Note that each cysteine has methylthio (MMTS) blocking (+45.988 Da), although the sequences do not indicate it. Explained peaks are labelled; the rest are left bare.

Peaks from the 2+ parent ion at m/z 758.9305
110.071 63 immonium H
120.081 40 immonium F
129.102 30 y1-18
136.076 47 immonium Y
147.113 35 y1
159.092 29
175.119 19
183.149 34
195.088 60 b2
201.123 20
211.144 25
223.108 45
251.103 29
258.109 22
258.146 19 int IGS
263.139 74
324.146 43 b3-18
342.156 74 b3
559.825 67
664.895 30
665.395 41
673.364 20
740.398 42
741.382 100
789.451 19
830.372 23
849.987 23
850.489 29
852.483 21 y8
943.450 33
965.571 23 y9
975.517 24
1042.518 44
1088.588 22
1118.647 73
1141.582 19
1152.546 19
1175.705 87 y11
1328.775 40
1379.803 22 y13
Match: HGFPLIGSLVYSVK - very likely, 90%
Modifications: none; Calculated monoisotopic mass: 1515.8449 Da; Error: +1.0 ppm; Explained intensity: 37%; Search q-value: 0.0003; Protein: NXPE family member 4 (Nxpe4, Q5XI89); Position in protein: 396-409; Taxon: Rattus norvegicus; Neutral mass: 1515.846 Da; Order not fixed by the main ion series: P4-L5, G7-V13

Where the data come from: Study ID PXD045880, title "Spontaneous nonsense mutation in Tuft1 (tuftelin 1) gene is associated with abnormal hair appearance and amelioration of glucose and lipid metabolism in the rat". The biological material was derived from Rattus norvegicus. Conditions of this sample: strain: BXH6 recombinant inbred; material: liver; genotype: wild type. The sample was digested using trypsin. For these measurements the instrument was Orbitrap Exploris 480 and fragmentation was done by HCD.